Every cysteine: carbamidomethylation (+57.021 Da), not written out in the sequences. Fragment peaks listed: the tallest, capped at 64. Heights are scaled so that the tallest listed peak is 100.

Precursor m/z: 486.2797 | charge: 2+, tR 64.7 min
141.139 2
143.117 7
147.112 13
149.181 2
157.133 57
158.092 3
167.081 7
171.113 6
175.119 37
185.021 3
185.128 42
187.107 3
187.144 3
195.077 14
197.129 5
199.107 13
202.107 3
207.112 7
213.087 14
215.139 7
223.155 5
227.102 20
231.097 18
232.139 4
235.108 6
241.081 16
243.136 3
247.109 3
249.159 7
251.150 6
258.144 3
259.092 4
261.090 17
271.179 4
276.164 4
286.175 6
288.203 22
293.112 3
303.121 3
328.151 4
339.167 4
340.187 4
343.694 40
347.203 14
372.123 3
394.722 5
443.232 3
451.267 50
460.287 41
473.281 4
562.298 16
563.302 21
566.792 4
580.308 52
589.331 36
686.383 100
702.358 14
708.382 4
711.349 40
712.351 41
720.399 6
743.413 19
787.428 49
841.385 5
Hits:
#1 AITPEIATR: almost certain
Modifications: none | Monoisotopic mass: 970.5447 Da | Mass error: +0.1 ppm | Share of listed intensity explained: 50% | Termini: one end was not made by the enzyme
Fragment assignments:
| m/z | ion |
|---|---|
| 175.119 | y1+ |
| 276.164 | y2+ |
| 347.203 | y3+ |
| 460.287 | y4+ |
| 589.331 | y5+ |
| 686.383 | y6+ |
| 343.694 | y6++ |
| 787.428 | y7+ |
| 185.128 | b2+ |
| 286.175 | b3+ |
| 158.092 | y1-NH3+ |
| 157.133 | a2+ |
| 171.113 | int. TP-CO |
| 187.144 | int. IT-CO |
| 197.129 | int. IT-H2O |
| 199.107 | int. TP |
| 215.139 | int. IT |
| 227.102 | int. PE |
| 328.151 | int. TPE |
| 340.187 | int. PEI |

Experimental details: Recorded for this sample: organism: Bdellovibrio bacteriovorus; material: cells; extract: whole cell extract; method: Q Exactive, HCD, 120 min gradient. The digesting enzyme was trypsin. Note that fragmentation was by HCD.